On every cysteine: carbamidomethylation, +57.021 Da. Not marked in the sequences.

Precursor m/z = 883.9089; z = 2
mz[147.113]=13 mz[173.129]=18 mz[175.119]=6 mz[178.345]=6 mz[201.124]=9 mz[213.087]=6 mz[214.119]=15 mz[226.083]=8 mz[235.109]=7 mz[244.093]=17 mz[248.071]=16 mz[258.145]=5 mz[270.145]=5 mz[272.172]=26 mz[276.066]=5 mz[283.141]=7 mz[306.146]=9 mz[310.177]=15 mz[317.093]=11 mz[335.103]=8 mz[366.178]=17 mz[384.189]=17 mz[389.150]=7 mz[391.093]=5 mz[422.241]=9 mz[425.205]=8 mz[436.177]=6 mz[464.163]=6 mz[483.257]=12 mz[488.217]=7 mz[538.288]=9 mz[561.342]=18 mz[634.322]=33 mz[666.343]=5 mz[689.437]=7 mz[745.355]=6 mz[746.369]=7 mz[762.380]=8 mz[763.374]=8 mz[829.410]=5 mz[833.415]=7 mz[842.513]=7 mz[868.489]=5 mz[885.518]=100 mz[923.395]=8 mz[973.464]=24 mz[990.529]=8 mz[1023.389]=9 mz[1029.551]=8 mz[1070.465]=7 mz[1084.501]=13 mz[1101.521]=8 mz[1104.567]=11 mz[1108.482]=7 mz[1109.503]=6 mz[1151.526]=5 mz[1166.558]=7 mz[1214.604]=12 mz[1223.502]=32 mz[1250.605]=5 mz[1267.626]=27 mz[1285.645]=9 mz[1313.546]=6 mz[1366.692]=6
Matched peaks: 147.113 [y1], 248.071 [b2], 306.146 [SFA internal], 310.177 [y2], 317.093 [b3-H2O], 335.103 [b3], 425.205 [y3], 464.163 [b4-H2O], 538.288 [y4], 634.322 [y11-H2O++], 666.343 [y5], 829.410 [y6], 973.464 [y8], 1084.501 [y9-NH3], 1101.521 [y9], 1214.604 [y10], 1267.626 [y11-H2O], 1285.645 [y11]
ID: SCSFALQGSYQLDYK
Reliability: very strong
Also possible: none close
Explained intensity: 31% | Observed mass: 1765.803 Da
Looks chimeric with: TVFREEACDDLGGEFCEPDFQK, charge 3, m/z 883.71; its peaks: 201.124 [b2], 422.241 [y3], 762.380 [b6], 833.415 [b7], 923.395 [y7], 1070.465 [y8], 1108.482 [b9], 1223.502 [b10], 1313.546 [y11]

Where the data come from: Species: Arabidopsis thaliana. Sample conditions: material: whole seedlings; time: 11 days old. The protein sample was treated with trypsin for digestion. Spectra from Orbitrap Fusion Lumos, fragmentation method HCD.